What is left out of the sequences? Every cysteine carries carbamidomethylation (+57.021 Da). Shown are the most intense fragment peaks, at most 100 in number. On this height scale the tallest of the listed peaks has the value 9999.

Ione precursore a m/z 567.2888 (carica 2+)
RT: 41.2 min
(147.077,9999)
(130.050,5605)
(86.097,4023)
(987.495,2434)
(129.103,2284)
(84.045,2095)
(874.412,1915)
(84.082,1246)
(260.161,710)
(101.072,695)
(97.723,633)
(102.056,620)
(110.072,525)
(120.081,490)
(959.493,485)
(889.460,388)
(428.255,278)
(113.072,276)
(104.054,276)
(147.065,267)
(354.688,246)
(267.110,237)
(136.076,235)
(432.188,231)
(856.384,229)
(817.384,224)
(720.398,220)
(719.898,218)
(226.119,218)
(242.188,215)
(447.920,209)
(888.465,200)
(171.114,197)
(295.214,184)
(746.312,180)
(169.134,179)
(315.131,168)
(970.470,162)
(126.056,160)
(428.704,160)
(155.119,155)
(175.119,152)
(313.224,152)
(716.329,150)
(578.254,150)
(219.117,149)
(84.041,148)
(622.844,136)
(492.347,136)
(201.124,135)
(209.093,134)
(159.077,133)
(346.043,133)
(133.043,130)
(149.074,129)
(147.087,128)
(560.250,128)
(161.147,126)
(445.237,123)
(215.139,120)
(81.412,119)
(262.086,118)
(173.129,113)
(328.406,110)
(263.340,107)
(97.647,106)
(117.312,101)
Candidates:
1. KLADQCTGLQ (firm)
Precursor mass error: +7.4 ppm
Observed mass: 1132.563 Da
Order not fixed by the main ion series: K1-L2
Fragment ions:
m/z 147.08: y1
m/z 260.16: y2
m/z 578.25: y5
m/z 242.19: b2
m/z 313.22: b3
m/z 428.26: b4
m/z 716.33: b6
m/z 817.38: b7
m/z 874.41: b8
m/z 987.50: b9
m/z 130.05: y1-NH3
m/z 560.25: y5-H2O
m/z 295.21: b3-H2O
m/z 856.38: b8-H2O
m/z 428.70: b8-H2O++
m/z 970.47: b9-NH3
m/z 159.08: int TG
m/z 171.11: int GL
m/z 262.09: int CT
m/z 315.13: int ADQ
m/z 84.05: Imm-Q-NH3
m/z 84.08: Imm-K-NH3
m/z 86.10: Imm-L/I
m/z 101.07: Imm-Q
m/z 133.04: Imm-C(cam)

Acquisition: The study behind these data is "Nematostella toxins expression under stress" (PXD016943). organism=Nematostella vectensis. The protease used was trypsin. The peptide ions were fragmented by HCD; the mass spectrometer was Q Exactive.